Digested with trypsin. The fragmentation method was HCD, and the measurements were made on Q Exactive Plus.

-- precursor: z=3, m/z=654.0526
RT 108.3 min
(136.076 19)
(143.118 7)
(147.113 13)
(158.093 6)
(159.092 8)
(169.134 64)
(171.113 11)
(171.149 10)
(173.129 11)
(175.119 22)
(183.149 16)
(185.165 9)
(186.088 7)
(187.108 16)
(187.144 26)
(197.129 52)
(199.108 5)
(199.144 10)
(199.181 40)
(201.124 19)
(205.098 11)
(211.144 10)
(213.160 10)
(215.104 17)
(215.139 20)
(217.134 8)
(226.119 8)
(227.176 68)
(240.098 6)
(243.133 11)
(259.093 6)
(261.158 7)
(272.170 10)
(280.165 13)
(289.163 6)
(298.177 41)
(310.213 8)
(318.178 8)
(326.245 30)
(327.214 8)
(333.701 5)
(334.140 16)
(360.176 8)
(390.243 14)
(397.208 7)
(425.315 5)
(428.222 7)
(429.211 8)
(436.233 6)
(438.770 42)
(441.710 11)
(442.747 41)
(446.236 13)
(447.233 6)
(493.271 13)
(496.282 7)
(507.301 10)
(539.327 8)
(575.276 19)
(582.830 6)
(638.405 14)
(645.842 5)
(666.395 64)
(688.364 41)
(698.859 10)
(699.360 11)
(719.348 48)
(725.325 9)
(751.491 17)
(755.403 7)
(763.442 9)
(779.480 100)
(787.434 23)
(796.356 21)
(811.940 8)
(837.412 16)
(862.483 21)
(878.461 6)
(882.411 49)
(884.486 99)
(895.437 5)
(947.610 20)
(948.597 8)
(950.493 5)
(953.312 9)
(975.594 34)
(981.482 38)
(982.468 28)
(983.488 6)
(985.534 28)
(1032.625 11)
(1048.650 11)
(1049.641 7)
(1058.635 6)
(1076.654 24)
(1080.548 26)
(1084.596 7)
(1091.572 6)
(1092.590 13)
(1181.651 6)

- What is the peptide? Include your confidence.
  GLRPLELPVTPVIEQGNK
Confidence: 90%

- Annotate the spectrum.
  779.480,b7
884.486,y8
666.395,b6
438.770,b8^2
298.177,PVT internal
442.747,y8^2
688.364,y6
975.594,b9
985.534,y9
1076.654,b10
787.434,y7
947.610,a9
575.276,y5
390.243,b7^2
638.405,a6
493.271,y9^2
280.165,PVT-H2O internal
147.113,y1
446.236,y4
1048.650,a10
171.113,b2
310.213,LPV internal
327.214,b3
429.211,y4-NH3
318.178,y3
143.118,a2
1084.596,y10
261.158,y2
1181.651,y11
1058.635,b10-H2O
333.701,b6^2